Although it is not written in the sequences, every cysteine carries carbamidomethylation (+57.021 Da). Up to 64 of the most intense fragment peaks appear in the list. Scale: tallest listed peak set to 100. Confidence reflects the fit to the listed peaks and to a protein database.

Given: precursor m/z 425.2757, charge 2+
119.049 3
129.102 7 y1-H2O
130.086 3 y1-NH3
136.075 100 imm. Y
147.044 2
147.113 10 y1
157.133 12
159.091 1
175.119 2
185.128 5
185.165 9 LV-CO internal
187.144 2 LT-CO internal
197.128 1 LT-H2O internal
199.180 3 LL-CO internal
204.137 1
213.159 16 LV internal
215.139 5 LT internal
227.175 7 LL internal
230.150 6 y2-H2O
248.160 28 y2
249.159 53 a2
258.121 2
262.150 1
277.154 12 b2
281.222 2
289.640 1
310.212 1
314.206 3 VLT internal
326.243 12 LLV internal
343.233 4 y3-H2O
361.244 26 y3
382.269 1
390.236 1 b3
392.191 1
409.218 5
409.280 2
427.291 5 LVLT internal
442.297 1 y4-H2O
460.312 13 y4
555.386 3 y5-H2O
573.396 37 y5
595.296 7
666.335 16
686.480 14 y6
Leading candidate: YLLVLTK
Reliability: 80%
Alternatives: YLIVITK [20%]

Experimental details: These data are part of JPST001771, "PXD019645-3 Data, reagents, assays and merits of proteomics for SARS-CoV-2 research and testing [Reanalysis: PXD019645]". Experimental condition: material: cells. Protease: trypsin. The spectra were recorded on Orbitrap Fusion Lumos.